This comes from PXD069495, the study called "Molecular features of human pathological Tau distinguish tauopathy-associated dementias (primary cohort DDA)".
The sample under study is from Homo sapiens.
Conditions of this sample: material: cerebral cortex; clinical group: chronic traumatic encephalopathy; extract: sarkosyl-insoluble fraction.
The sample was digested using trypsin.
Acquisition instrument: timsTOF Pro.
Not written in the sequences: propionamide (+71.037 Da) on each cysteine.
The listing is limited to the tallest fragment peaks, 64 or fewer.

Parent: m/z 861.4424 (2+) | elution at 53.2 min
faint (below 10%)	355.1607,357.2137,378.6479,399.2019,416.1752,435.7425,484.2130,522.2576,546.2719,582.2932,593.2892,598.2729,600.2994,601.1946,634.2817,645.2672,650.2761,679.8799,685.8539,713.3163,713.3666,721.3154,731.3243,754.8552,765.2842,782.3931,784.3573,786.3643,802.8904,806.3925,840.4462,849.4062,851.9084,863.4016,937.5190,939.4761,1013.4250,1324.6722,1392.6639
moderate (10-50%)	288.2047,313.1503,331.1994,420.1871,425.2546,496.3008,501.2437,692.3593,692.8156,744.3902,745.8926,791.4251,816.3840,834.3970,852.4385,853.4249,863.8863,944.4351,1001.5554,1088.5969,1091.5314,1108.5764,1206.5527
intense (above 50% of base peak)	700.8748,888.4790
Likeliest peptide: SFSPSQSLPASHAHLR
Est. probability: 99%
Elemental formula: C75H116N24O23
Monoisotopic mass: 1720.8645 Da
Precursor error: +3.3 ppm
Matched intensity: 46%
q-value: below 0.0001
Protein match: Alpha-2-macroglobulin (A2M, P01023)
Peptide ends: one end was not made by the enzyme
Assigned peaks:
| m/z | ion |
|---|---|
| 288.2047 | y2 |
| 425.2546 | y3 |
| 496.3008 | y4 |
| 791.4251 | y7 |
| 888.4790 | y8 |
| 1001.5554 | y9 |
| 1088.5969 | y10 |
| 700.8748 | y13(2+) |
| 744.3902 | y14(2+) |
| 634.2817 | b6 |
| 721.3154 | b7 |
| 834.3970 | b8 |
| 435.7425 | y8-H2O(2+) |
| 692.3593 | y13-NH3(2+) |
| 816.3840 | b8-H2O |
| 852.4385 | precursor-H2O(2+) |
| 313.1503 | int PSQ |